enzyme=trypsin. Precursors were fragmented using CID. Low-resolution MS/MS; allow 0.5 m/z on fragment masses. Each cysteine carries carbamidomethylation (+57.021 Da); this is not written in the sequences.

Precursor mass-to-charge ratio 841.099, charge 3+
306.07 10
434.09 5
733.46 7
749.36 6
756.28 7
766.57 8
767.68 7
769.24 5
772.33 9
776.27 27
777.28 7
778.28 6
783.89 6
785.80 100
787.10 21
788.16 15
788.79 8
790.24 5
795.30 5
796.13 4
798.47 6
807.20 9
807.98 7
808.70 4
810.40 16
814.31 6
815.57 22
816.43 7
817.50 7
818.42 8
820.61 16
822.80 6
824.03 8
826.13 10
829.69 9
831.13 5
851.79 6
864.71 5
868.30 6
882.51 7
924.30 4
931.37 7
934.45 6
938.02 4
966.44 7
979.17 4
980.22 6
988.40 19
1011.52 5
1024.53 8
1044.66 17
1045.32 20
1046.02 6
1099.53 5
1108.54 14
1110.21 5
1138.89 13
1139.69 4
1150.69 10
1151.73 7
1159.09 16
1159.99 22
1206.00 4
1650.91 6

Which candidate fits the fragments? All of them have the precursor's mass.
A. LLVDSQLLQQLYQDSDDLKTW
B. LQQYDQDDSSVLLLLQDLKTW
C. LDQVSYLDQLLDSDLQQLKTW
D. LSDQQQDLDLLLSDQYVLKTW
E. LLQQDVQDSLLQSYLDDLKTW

Candidate A. How many b and y ions match? 12 for A, 7 for B, 6 for C, 6 for D and 5 for E.

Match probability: 99%
Fragment assignments:
- y2, 306.07
- y3, 434.09
- y12(2+), 756.28
- b13(2+), 772.33
- y13(2+) or b14-H2O(2+), 820.61
- b14(2+), 829.69
- b8, 882.51
- b17(2+) or y16-H2O(2+), 988.40
- b18(2+), 1044.66
- b19-H2O(2+), 1099.53
- b19(2+), 1108.54
- b10 or y19-H2O(2+), 1138.89
- b20(2+), 1159.09